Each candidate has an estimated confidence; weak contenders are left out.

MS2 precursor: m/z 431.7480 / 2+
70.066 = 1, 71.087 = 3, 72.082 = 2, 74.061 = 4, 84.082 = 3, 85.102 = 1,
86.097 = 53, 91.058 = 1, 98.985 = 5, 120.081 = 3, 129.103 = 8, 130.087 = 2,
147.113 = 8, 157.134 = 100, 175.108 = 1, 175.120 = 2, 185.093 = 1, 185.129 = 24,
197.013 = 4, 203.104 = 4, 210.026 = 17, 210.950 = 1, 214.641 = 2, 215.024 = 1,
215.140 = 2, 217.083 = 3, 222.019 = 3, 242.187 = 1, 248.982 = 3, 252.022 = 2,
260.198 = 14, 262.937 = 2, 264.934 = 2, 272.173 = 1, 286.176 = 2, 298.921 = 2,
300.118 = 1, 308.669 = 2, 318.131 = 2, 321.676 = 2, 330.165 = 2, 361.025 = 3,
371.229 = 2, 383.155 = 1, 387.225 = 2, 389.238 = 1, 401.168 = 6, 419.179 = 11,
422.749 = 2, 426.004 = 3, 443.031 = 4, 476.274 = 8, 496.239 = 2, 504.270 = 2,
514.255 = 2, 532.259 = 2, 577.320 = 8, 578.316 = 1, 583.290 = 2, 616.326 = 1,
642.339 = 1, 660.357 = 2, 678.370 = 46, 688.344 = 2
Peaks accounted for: y1+ = 147.113 | y2+ = 260.198 | y3+ = 389.238 | y4+ = 476.274 | y5+ = 577.320 | y6+ = 678.370 | b2+ = 185.129 | b3+ = 286.176 | b4+ = 387.225 | y1-H2O+ = 129.103 | y1-NH3+ = 130.087 | y2-H2O+ = 242.187 | y3-H2O+ = 371.229 | y6-H2O+ = 660.357 | a2+ = 157.134 | p-H2O++ = 422.749 | int(TT-CO) = 175.108 | int(TT-H2O) = 185.093 | int(TT) = 203.104 | int(IT) = 215.140 | int(SE) = 217.083 | int(TSE-H2O) = 300.118 | int(TSE) = 318.131 | int(SEI) = 330.165 | int(TTSE) = 419.179 | Imm-T = 74.061 | Imm-K-NH3 = 84.082 | Imm-L/I = 86.097
Top hit: AITTSEIK (prob. 0.99)
Chemical formula: C37H67N9O14; Theoretical neutral mass: 861.4807 Da; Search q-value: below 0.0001

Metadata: The proteins were cleaved with trypsin. For these measurements the instrument was Q Exactive.